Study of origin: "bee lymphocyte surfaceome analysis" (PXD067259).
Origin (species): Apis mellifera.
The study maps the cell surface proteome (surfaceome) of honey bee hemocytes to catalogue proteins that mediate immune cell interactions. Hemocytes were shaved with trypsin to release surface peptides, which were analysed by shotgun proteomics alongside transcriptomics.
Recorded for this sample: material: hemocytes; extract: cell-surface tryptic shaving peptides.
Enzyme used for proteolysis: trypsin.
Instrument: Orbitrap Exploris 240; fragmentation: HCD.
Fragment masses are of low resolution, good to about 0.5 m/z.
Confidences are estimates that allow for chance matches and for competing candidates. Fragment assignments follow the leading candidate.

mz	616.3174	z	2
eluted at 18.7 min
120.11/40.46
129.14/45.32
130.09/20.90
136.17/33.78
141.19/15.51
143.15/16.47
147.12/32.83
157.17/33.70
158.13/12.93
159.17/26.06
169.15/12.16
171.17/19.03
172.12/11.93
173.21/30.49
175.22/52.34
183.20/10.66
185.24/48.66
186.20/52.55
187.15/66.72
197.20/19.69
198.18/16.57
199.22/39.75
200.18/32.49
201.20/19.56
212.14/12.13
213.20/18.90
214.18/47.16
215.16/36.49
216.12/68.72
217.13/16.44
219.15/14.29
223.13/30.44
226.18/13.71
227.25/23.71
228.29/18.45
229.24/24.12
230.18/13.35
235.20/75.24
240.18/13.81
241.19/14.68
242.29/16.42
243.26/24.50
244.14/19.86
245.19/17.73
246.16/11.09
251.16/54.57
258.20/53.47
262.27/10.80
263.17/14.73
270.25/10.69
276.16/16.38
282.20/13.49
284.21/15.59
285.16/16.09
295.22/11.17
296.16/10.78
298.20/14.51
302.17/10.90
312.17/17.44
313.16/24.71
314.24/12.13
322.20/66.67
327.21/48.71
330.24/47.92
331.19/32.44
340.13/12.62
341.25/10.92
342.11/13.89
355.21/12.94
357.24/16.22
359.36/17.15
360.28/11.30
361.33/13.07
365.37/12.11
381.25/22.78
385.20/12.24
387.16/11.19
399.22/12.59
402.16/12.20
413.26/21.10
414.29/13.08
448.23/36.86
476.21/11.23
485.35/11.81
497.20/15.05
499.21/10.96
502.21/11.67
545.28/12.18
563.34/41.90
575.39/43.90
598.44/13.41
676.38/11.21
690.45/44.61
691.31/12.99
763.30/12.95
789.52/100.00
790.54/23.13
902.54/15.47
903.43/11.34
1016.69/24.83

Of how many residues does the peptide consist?
11 residues.

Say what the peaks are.
175.22 → y1
359.36 → y3
575.39 → y5
690.45 → y6
789.52 → y7
902.54 → y8
1016.69 → y9
216.12 → b2
330.24 → b3
157.17 → y1-H2O
229.24 → y2-NH3
312.17 → b3-H2O
313.16 → b3-NH3
302.17 → a3
691.31 → y6 iso1
790.54 → y7 iso1
903.43 → y8 iso1

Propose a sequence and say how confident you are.
TNNIVDSELAR
Certainty: firm

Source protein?
Mitochondrial-processing peptidase subunit alpha (LOC552175, A0A7M7L5B1), residues 437 to 447.

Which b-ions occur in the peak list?
b2 and b3.

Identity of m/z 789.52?
The signal at m/z 789.52 corresponds to y7, namely the last 7 residues (VDSELAR), charge 1+.